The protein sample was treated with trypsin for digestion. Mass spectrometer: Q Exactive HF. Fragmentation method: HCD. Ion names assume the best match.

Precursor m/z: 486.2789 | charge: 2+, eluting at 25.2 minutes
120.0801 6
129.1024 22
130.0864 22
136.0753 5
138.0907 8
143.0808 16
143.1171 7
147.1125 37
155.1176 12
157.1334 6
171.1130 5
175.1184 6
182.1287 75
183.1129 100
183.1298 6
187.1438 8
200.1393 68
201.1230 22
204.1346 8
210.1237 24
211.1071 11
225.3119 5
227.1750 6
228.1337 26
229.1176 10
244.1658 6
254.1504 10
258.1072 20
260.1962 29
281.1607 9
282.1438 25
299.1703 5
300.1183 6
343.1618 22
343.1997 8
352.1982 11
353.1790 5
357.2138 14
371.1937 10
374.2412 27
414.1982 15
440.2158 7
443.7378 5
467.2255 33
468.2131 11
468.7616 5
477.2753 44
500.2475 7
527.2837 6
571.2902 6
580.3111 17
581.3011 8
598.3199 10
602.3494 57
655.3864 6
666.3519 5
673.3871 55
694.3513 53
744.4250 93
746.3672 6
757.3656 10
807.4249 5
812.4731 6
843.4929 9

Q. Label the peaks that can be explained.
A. 147.1125 -> y1+ +K | 260.1962 -> y2+ +I | 374.2412 -> y3+ +N | 244.1658 -> y4++ +L | 602.3494 -> y5+ +D | 673.3871 -> y6+ +A | 744.4250 -> y7+ +A | 843.4929 -> y8+ +V | 228.1337 -> b2+ +QV | 299.1703 -> b3+ +A | 598.3199 -> b6+ +ADL | 129.1024 -> y1-H2O+ | 130.0864 -> y1-NH3+ | 357.2138 -> y3-NH3+ | 210.1237 -> b2-H2O+ | 211.1071 -> b2-NH3+ | 281.1607 -> b3-H2O+ | 282.1438 -> b3-NH3+ | 352.1982 -> b4-H2O+ | 353.1790 -> b4-NH3+ | 467.2255 -> b5-H2O+ | 468.2131 -> b5-NH3+ | 580.3111 -> b6-H2O+ | 694.3513 -> b7-H2O+ | 200.1393 -> a2+ | 477.2753 -> precursor-H2O++ | 143.0808 -> int(AA) | 143.1171 -> int(VA-CO) | 171.1130 -> int(VA) | 201.1230 -> int(DL-CO) | 229.1176 -> int(DL) | 258.1072 -> int(AAD) | 343.1618 -> int(DLN) | 371.1937 -> int(AADL) | 414.1982 -> int(ADLN)

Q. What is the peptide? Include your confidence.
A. QVAADLNIK, probability 0.99

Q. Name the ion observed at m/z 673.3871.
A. Peak m/z 673.3871 -> y6+: the last 6 residues (ADLNIK), charge 1+.

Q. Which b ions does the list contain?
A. b2, b3 and b6.

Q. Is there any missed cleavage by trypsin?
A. Count: 0.

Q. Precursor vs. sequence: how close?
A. The calculated m/z is 486.2796, so the error is -1.5 ppm.